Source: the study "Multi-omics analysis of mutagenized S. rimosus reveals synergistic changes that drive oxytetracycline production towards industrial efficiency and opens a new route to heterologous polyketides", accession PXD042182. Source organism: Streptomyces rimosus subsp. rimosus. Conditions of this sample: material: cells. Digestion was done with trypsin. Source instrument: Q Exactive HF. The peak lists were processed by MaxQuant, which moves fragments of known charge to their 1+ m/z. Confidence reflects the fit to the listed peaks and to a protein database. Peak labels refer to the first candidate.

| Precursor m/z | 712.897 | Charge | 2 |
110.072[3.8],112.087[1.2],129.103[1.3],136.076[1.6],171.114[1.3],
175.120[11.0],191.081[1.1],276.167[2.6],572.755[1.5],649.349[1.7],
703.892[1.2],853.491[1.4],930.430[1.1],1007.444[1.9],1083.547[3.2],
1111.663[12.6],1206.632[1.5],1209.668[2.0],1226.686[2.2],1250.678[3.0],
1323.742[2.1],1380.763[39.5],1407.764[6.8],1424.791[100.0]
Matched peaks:
112.087 → imm. R-NH3
171.114 → a2+
175.120 → y1+
703.892 → prec-H2O++
853.491 → y7-NH3+
1111.663 → y9+
1209.668 → y10-NH3+
1226.686 → y10+
1250.678 → b11+
1323.742 → y11+
1424.791 → prec+
Candidate: TPDQLRPVTLER
ID confidence: 0.90
Modified residues: none
Theoretical neutral mass: 1423.7783 Da
Cleavages seen: 4 of 11
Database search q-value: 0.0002
Source protein: Ribonuclease PH (rph, A0ABY3Z7U2)
Observed mass: 1423.779 Da
Stretches of unproven order: Q4-E11